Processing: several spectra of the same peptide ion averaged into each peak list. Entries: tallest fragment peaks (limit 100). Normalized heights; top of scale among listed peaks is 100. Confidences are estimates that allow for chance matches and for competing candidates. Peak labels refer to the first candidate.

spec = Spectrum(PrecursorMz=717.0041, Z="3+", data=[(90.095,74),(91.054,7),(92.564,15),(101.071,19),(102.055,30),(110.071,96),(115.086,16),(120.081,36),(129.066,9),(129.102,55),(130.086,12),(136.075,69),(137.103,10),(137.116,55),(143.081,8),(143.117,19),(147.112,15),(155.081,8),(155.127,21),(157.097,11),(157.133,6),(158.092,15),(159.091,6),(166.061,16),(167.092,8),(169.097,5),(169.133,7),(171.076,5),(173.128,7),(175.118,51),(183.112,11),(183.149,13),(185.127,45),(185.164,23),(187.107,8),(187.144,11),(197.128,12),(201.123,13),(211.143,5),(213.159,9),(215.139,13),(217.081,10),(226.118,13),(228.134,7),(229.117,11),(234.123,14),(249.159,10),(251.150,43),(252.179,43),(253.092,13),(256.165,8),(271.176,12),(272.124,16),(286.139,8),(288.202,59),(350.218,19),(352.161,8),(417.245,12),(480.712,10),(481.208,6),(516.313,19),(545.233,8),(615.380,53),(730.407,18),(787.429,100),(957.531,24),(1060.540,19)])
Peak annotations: 787.429 y7 | 110.071 immonium H | 288.202 y2 | 615.380 y5 | 175.118 y1 | 251.150 b2 | 102.055 immonium E | 957.531 y9 | 516.313 y4 | 1060.540 y10 | 350.218 b3 | 730.407 y6 | 272.124 GDV internal | 158.092 y1-NH3 | 417.245 y3 | 271.176 y2-NH3 | 480.712 b8^2+ | 286.139 IGD internal | 352.161 VHD internal | 545.233 b9^2+ | 228.134 GIG internal | 481.208 VHDE internal
Best hit: LHVHDENN(+0.98)ECGIGDVVEIR (50%); or LHVHDEN(+0.98)NECGIGDVVEIR (50%)
Protein: Small ribosomal subunit protein uS17 (rpsQ, P0AG63); Residues: 44-62

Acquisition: The sample was prepared from Escherichia coli. Fragmentation mode: HCD.